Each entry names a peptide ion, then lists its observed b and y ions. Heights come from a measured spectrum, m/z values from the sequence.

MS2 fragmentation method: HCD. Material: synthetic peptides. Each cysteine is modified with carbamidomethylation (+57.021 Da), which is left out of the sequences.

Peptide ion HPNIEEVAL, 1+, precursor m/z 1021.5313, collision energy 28
(235.12 95) b2
(349.16 14) b3
(462.25 31) b4
(591.29 24) b5
(720.33 48) b6
(787.42 10) y7
(819.40 100) b7
(884.47 52) y8
(890.44 94) b8

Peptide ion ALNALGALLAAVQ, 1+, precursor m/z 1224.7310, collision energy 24
(246.14 1) y2
(299.17 1) b3
(370.21 3) b4
(388.22 1) y4
(483.29 5) b5
(501.30 3) y5
(540.31 5) b6
(611.35 18) b7
(614.39 6) y6
(685.42 1) y7
(724.44 54) b8
(742.45 5) y8
(837.52 57) b9
(855.53 2) y9
(908.56 77) b10
(926.57 1) y10
(979.59 100) b11
(1040.61 1) y11
(1078.66 60) b12

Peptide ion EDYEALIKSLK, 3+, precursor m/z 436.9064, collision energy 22
(147.11 4) y1
(238.17 5) y4(2+)
(245.08 3) b2
(294.71 8) y5(2+)
(347.23 5) y3
(351.25 24) y6(2+)
(386.77 96) y7(2+)
(408.14 1) b3
(451.29 83) y8(2+)
(475.32 6) y4
(532.82 100) y9(2+)
(588.41 8) y5
(590.33 24) y10(2+)
(701.49 3) y6
(772.53 8) y7
(901.57 2) y8

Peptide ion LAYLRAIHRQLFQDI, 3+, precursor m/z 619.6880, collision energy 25
(132.10 19) y1
(185.13 17) b2
(247.13 35) y2
(375.19 4) y3
(469.78 4) b8(2+)
(528.78 4) y8(2+)
(547.83 4) b9(2+)
(611.86 3) b10(2+)
(668.40 26) b11(2+)
(698.89 3) y11(2+)
(741.94 42) b12(2+)
(755.44 6) y12(2+)
(801.50 4) b7
(805.97 100) b13(2+)
(836.97 46) y13(2+)
(863.48 99) b14(2+)
(872.49 32) y14(2+)

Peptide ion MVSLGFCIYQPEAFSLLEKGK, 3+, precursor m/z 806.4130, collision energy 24
(147.11 7) y1
(231.12 72) b2
(231.14 4) y4(2+)
(318.15 38) b3
(332.23 3) y3
(431.23 13) b4
(461.27 4) y4
(461.27 4) y8(2+)
(488.25 9) b5
(609.84 22) y11(2+)
(673.87 8) y12(2+)
(755.40 23) y13(2+)
(811.94 18) y14(2+)
(891.96 42) y15(2+)
(921.54 8) y8
(965.49 35) y16(2+)
(994.00 98) y17(2+)
(1050.55 25) y18(2+)
(1094.06 100) y19(2+)
(1143.60 13) y20(2+)
(1218.67 22) y11

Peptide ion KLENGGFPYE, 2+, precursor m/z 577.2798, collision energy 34
(148.06 44) y1
(242.19 2) b2
(271.65 1) b5(2+)
(300.16 2) b6(2+)
(311.12 28) y2
(371.23 4) b3
(373.70 1) b7(2+)
(408.18 49) y3
(422.22 3) b8(2+)
(485.27 2) b4
(542.29 2) b5
(555.24 2) y4
(599.31 17) b6
(746.38 100) b7
(843.44 3) b8
(1006.50 7) b9

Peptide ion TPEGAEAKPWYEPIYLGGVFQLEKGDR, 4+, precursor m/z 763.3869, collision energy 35
(159.09 14) y4(3+)
(175.12 43) y1
(199.11 55) b2
(290.15 5) y2
(347.17 28) y3
(359.20 4) y6(2+)
(385.17 12) b4
(423.23 7) y7(2+)
(440.24 2) y12(3+)
(456.21 6) b5
(475.26 36) y4
(496.76 31) y8(2+)
(546.30 8) y9(2+)
(564.64 26) y15(3+)
(574.81 22) y10(2+)
(603.32 88) y11(2+)
(604.30 52) y5
(659.86 51) y12(2+)
(717.39 38) y6
(741.39 94) y13(2+)
(756.39 8) y19(3+)
(797.93 19) y14(2+)
(845.45 35) y7
(846.46 100) y15(2+)
(865.78 17) y22(3+)
(908.47 8) y24(3+)
(992.51 56) y17(2+)
(992.52 56) y8
(1091.58 9) y9
(1148.61 19) y10
(1205.63 72) y11
(1318.71 23) y12
(1481.77 24) y13
(1691.91 8) y15

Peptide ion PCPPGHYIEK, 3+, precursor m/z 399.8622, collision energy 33
(147.11 60) y1
(258.09 100) b2
(276.16 39) y2
(323.64 49) b6(2+)
(345.18 20) y5(2+)
(355.14 9) b3
(373.70 6) y6(2+)
(389.24 16) y3
(405.17 18) b7(2+)
(422.22 84) y7(2+)
(470.75 78) y8(2+)
(509.22 24) b5
(552.30 22) y4
(646.28 18) b6
(689.36 14) y5
(746.38 22) y6
(843.44 77) y7
(940.49 5) y8

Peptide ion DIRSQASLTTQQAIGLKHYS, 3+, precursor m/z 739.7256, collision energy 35
(106.05 10) y1
(229.12 19) b2
(269.11 36) y2
(336.18 11) b6(2+)
(352.69 5) y6(2+)
(379.69 24) b7(2+)
(385.22 16) b3
(406.17 100) y3
(409.23 13) y7(2+)
(444.75 7) y8(2+)
(472.25 6) b4
(486.76 33) b9(2+)
(534.27 38) y4
(600.31 28) b5
(601.31 14) b11(2+)
(647.35 16) y5
(665.34 21) b12(2+)
(671.35 47) b6
(700.86 17) b13(2+)
(704.37 78) y6
(730.40 14) y13(2+)
(758.38 88) b7
(817.46 41) y7
(842.45 8) b16(2+)
(871.46 91) b8
(873.46 9) y16(2+)
(888.49 34) y8
(972.51 46) b9
(1016.55 14) y9
(1056.56 15) b19(2+)
(1073.56 29) b10
(1201.62 19) b11